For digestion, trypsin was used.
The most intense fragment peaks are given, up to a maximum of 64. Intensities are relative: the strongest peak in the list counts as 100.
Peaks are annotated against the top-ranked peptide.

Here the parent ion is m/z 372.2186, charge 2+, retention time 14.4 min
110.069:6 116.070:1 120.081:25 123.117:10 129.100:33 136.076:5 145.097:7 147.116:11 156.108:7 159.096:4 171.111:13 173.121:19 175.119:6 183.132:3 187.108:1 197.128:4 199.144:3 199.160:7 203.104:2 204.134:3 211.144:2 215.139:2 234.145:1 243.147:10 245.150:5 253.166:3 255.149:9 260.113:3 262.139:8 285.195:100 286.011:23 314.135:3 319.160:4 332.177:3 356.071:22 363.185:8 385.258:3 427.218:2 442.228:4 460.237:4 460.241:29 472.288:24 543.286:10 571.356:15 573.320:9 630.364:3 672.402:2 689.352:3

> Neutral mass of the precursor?
(m/z − 1.00728) × 2 = 742.423 Da.

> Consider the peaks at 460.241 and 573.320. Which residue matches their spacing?
The gap equals 113.079 and corresponds to leucine or isoleucine (L/I), which has a residue mass of 113.084.

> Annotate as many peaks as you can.
y(1) +K: 147.12
y(2) +D: 262.14
y(3) +T: 363.19
y(4) +P: 460.24
y(5) +L: 573.32
b(2) +GL: 171.11
y(1)-H2O: 129.10
y(4)-H2O: 442.23

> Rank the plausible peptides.
1) GLLPTDK (confidence 0.98)

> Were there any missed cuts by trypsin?
It has none.

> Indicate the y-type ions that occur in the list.
y1, y2, y3, y4 and y5.

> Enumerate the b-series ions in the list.
b2.

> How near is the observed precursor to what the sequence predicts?
The error is +0.2 ppm, given a calculated m/z of 372.2185.